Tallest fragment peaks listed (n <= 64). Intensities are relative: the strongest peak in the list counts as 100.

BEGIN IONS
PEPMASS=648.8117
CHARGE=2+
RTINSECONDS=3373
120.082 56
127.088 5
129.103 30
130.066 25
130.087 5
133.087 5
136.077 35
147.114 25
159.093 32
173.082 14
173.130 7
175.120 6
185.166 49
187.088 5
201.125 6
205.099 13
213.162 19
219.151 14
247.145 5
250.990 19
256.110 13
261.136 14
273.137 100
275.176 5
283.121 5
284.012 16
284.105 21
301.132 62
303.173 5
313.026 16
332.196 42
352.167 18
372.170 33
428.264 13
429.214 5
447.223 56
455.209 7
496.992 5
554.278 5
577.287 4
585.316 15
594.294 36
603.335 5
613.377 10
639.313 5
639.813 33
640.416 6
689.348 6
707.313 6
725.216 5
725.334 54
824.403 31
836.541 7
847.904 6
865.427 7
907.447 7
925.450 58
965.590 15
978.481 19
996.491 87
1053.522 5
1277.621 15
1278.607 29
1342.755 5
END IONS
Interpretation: NWATVMFN[Deamidated]GQK
Confidence in the match: almost certain, 99%
Molecular formula: C58H85N15O17S
Taxon: Homo sapiens
Order not shown by the fragments: N1-W2
Explained peaks: y1 +K = 147.114; y2 +Q = 275.176; y3 +G = 332.196; y4 +N[Deamidated] = 447.223; y5 +F = 594.294; y6 +M = 725.334; y7 +V = 824.403; y8 +T = 925.450; y9 +A = 996.491; b2 +NW = 301.132; b3 +A = 372.170; y1-H2O = 129.103; y1-NH3 = 130.087; y4-H2O = 429.214; y8-H2O = 907.447; y9-H2O = 978.481; b2-H2O = 283.121; b2-NH3 = 284.105; b4-H2O = 455.209; b5-H2O = 554.278; a2 = 273.137; precursor-H2O 2+ = 639.813; internal TV-CO = 173.130; internal TV = 201.125; F immonium = 120.082; W immonium = 159.093

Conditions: Derived from Homo sapiens. Ions fragmented via HCD.